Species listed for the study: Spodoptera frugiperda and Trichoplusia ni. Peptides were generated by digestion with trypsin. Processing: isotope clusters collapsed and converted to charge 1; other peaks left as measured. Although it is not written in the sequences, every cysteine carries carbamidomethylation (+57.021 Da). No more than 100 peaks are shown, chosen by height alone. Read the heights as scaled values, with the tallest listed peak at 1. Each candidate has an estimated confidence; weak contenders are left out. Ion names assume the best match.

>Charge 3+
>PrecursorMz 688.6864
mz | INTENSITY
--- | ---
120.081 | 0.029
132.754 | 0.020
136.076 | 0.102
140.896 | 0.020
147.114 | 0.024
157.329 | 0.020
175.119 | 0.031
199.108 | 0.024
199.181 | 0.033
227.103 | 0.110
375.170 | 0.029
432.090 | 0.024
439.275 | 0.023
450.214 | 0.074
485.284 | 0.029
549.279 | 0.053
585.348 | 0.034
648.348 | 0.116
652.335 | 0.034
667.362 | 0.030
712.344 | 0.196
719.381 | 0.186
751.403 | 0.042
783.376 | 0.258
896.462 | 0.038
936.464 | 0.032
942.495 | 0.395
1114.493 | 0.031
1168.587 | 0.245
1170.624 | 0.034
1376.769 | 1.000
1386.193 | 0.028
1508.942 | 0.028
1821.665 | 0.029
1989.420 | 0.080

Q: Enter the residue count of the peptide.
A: The peptide is 17 residues long.

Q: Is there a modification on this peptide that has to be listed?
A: Yes, namely oxidation on M15.

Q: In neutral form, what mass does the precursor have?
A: 2063.037 Da. Working: subtract the proton mass 1.00728 from the m/z, then multiply by 3.

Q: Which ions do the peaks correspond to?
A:
175.12 y1
450.21 y3
549.28 y4
712.34 y5
783.38 y6
896.46 y7
585.35 b5
942.50 b8
1168.59 b10
485.28 y4-64
648.35 y5-64
719.38 y6-64
199.11 PE-28 internal
227.10 PE internal
375.17 VM(ox)Q internal
120.08 immonium F
136.08 immonium Y

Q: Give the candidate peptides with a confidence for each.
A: LPVQFIEDPELAYVM(ox)QR
Reliability: 99%

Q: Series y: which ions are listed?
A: y1, y3, y4, y5, y6 and y7.

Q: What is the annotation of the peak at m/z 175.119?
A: Peak at m/z 175.119, assigned y1: the last residue (R), charge 1+.